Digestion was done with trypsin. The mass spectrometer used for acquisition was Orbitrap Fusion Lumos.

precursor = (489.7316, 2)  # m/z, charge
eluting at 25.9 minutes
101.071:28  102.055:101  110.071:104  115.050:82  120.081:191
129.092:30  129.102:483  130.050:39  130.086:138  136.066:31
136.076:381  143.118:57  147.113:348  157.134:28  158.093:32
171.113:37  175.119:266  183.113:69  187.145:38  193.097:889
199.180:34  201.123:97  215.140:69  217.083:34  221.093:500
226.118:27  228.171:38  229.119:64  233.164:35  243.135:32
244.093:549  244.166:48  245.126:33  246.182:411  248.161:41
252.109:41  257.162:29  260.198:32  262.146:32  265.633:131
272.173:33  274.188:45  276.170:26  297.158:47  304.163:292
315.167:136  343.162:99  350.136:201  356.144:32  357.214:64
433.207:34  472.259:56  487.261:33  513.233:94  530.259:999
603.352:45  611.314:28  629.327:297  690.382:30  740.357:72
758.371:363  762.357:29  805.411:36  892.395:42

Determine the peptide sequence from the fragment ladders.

The precursor is at m/z 489.7316, its charge is 2+, and its neutral mass is 977.449 Da.

Stepping through the y ions from the C-terminus, beginning from water plus a proton (19.018):
y1 175.119: +156.101 = R
y2 304.163: +129.044 = E
y3 433.207: +129.044 = E
y4 530.259: +97.052 = P
y5 629.327: +99.068 = V
y6 758.371: +129.044 = E
Last y ion to MH+: 220.08 = a gap that could be G + Y

In the b series, reading runs from the N-terminus and begins at a proton (1.007):
b2 221.093: +220.086 = a gap that could be G + Y
b3 350.136: +129.043 = E

Reading, N- to C-terminus: [gap 220.086]EVPEER (unresolved stretches are given as masses).

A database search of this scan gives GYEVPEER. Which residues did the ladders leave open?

- GY: calculated 220.085, observed 220.086
The peptide's calculated mass is 977.445 Da.

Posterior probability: 99%
Interpreted peaks: 530.259 (y4) | 193.097 (a2) | 221.093 (b2) | 136.076 (imm(Y)) | 758.371 (y6) | 629.327 (y5) | 304.163 (y2) | 175.119 (y1) | 350.136 (b3) | 315.167 (y5^2) | 265.633 (y4^2) | 102.055 (imm(E)) | 201.123 (internal EV-28) | 513.233 (y4-17) | 740.357 (y6-18) | 229.119 (internal EV) | 433.207 (y3) | 356.144 (internal PEE) | 158.093 (y1-17) | 611.314 (y5-18)